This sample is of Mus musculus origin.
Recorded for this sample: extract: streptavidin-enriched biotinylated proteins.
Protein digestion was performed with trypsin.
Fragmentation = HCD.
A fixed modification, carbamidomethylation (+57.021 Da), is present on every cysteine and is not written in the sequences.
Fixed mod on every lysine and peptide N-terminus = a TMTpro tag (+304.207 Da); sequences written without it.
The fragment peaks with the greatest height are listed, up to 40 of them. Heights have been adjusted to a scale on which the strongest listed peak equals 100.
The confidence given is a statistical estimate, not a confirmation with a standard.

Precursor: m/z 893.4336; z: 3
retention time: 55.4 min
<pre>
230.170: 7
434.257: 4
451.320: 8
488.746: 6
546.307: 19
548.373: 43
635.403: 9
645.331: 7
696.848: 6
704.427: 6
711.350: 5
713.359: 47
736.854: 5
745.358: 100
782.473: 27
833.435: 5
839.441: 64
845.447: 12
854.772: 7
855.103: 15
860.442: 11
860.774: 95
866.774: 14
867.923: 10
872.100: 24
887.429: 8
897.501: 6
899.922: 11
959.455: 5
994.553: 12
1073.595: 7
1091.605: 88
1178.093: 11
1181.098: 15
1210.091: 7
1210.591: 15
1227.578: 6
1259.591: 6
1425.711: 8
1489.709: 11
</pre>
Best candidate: EECPRPM(+15.99)SIS(+79.97)PPDFSPK (high); EECPRPM(+15.99)S(+79.97)ISPPDFSPK (very low)
The site of the modification is ambiguous.
Modified residues: oxidation on M7 and phosphorylation on S10 | Precursor mass error: +0.4 ppm | Backbone bonds with an ion: 9 of 16 | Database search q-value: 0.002 | From protein: Microtubule-associated protein 1B (Map1b, P14873) | Location: 1607-1623 | Measured neutral mass: 2677.279 Da
Interpreted peaks (first sequence): 451.320 (y1), 548.373 (y2), 635.403 (y3), 782.473 (y4), 897.501 (y5), 994.553 (y6), 1091.605 (y7), 546.307 (y7 2+), 434.257 (b1), 488.746 (b5 2+), 1073.595 (y7-H2O), 959.455 (b5-NH3), 1489.709 (b10-H3PO4), 745.358 (b10-H3PO4 2+), 899.922 (b13-H3PO4 2+), 860.774 (prec-H3PO4 3+), 872.100 (prec-CH4SO 3+), 887.429 (prec-H2O 3+)